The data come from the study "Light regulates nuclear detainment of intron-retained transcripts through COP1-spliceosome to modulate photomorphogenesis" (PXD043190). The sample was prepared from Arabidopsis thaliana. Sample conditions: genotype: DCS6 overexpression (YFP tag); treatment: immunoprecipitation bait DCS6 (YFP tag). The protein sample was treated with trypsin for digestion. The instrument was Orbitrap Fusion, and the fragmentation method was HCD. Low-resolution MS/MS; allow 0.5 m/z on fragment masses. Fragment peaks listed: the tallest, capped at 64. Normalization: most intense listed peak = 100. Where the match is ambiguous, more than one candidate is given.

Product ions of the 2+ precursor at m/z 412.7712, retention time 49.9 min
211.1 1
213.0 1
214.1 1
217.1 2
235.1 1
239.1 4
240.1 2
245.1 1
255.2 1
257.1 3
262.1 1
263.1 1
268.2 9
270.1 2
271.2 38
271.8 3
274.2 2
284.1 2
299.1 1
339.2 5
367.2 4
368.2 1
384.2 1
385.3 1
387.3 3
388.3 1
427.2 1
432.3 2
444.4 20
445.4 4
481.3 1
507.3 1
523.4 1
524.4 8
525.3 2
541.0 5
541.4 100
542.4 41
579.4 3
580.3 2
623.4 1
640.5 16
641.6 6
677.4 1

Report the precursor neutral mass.
Neutral mass: 823.528 Da; formula: (m/z − 1.00728) × 2.

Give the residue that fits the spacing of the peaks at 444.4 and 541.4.
The gap comes to 97.0. The residue that fits is proline (P), residue mass 97.1.

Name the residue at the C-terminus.
R (arginine).

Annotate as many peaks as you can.
- y3, 387.3
- y4, 444.4
- y5, 541.4
- y5^2, 271.2
- y6, 640.5
- b3, 284.1
- y2-NH3, 257.1
- y5-NH3, 524.4
- y3 13C, 388.3
- y4 13C, 445.4
- y5-NH3 13C, 525.3
- y5 13C, 542.4
- y6 13C, 641.6

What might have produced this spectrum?
ALVPGLVR [secure, 99%]

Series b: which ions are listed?
b3.

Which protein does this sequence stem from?
AT-rich interactive domain-containing protein 3 (ARID3, Q940Y3), residues 713 to 720 (other genes whose proteins hold it: 4).

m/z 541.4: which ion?
Assignment for m/z 541.4: y5, i.e. the last 5 residues (PGLVR), charge 1+.